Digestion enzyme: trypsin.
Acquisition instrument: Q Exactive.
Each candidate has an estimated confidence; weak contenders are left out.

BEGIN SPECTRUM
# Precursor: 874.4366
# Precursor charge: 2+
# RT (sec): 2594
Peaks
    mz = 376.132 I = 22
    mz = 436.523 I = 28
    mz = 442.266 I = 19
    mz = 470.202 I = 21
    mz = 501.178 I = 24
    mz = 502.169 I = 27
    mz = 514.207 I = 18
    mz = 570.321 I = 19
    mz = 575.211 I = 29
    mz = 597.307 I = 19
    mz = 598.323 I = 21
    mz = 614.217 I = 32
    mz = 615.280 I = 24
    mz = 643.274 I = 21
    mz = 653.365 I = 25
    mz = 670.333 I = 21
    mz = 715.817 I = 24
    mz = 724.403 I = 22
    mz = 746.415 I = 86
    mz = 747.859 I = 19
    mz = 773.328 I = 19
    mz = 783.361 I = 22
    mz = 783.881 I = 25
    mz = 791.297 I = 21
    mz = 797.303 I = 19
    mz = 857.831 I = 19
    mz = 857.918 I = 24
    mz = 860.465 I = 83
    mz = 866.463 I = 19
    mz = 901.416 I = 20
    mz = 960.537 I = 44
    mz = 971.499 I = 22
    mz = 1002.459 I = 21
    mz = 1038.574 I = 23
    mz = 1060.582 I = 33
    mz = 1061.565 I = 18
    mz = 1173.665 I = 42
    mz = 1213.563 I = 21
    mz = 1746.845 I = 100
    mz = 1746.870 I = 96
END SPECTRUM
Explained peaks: 746.415 y6, 860.465 y7, 1173.665 y10, 1060.582 y9, 575.211 b5, 1002.459 b9
First choice: AMDQEITVNPQFVQK 0.90
PTMs: none; Formula: C76H122N20O25S; Theoretical neutral mass: 1746.8611 Da; Error: -1.4 ppm; Intensity explained: 24%; Bonds covered: 4 of 14; Observed mass: 1746.859 Da